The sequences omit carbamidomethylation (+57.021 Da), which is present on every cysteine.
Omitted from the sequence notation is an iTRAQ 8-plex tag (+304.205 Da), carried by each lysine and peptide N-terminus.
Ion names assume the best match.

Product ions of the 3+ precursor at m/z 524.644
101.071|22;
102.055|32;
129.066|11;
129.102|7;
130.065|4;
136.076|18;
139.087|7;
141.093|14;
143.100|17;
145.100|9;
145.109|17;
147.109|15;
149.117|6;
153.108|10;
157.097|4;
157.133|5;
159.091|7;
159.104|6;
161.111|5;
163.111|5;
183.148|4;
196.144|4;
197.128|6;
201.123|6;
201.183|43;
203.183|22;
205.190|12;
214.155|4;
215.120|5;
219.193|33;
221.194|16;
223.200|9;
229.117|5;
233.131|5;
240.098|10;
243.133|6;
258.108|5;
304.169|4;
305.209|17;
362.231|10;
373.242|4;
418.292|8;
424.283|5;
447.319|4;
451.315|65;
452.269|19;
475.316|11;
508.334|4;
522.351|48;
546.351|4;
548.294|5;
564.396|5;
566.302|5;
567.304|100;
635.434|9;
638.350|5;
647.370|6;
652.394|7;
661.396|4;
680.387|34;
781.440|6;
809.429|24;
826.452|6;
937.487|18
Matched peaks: [(451.315, "y1 +K"), (522.351, "y2 +A"), (635.434, "y3 +L"), (567.304, "b2 +FD"), (680.387, "b3 +L"), (809.429, "b4 +E"), (937.487, "b5 +Q"), (424.283, "a1"), (652.394, "a3"), (101.071, "immonium Q"), (102.055, "immonium E"), (305.209, "tag ion")]
Candidate peptides:
#1 FDLEQLAK | 99%
Mods: only the fixed ones | Formula: C58[13C]14H118N16[15N]2O20 | Theoretical neutral mass: 1570.9180 Da | Explained intensity: 45% | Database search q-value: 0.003 | Organism: Microcystis aeruginosa | Neutral mass: 1570.910 Da | Residues whose order the peaks leave open: F1-D2

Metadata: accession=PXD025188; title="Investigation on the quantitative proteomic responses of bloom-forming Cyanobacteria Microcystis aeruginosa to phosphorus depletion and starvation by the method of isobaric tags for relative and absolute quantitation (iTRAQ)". Sampled organism(s): Microcystis aeruginosa. The study asks how phosphorus limitation changes the proteome of the bloom-forming cyanobacterium Microcystis aeruginosa FACHB-905 and its microcystin production. Cultures were grown for 7 days at 5.4, 0.054 or 0 mg/L phosphorus, and biological replicates were combined in one 8-plex iTRAQ experiment. The runs are the 15 SCX fractions of that single labelled mixture. enzyme=trypsin. Acquisition: HCD on Q Exactive HF.